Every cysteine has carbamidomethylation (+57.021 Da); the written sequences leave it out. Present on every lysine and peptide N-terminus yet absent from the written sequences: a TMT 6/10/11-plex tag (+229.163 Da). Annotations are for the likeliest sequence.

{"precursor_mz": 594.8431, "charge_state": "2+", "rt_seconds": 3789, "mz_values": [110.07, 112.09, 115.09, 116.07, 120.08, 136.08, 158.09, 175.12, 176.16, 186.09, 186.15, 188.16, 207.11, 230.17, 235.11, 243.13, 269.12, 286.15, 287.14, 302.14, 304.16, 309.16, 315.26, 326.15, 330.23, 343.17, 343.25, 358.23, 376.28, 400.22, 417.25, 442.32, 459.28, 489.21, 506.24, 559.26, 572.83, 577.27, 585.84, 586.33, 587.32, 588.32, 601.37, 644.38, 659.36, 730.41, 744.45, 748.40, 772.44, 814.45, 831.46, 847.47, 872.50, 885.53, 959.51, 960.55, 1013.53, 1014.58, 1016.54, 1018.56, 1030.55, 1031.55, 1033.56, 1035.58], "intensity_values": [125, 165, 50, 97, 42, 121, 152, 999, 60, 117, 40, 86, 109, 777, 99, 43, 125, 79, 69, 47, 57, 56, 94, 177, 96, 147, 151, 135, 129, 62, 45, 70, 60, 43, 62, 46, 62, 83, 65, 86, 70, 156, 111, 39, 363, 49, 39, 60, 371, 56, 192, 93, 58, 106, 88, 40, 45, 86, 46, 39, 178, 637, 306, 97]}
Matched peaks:
- y1, 175.12
- cleaved tag, 230.17
- b5, 772.44
- b4, 659.36
- y7, 831.46
- Imm-R-NH3, 112.09
- b3, 588.32
- y1-NH3, 158.09
- b1, 358.23
- y5, 601.37
- b6, 885.53
- a1, 330.23
- b7, 1014.58
- precursor-NH3²⁺, 586.33
- y2-H2O, 286.15
- y2-NH3, 287.14
- precursor-H2O²⁺, 585.84
- y3-NH3, 400.22
- b2, 459.28
- y2, 304.16
- y6, 730.41
- int(TEA), 302.14
- y3, 417.25
- int(LE), 243.13
- a5, 744.45
Peptide matches:
* QTEALLER 99%
Calculated monoisotopic mass: 1187.6713 Da | Neutral mass: 1187.672 Da | Order taken from the database: none

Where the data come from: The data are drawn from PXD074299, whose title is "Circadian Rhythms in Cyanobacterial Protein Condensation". Derived from Synechococcus elongatus PCC 7942 = FACHB-805. Recorded for this sample: strain: PCC 7942; time: dawn; extract: soluble supernatant fraction. Digestion was done with trypsin. Fragmentation was carried out by HCD, with Orbitrap Fusion Lumos as the instrument.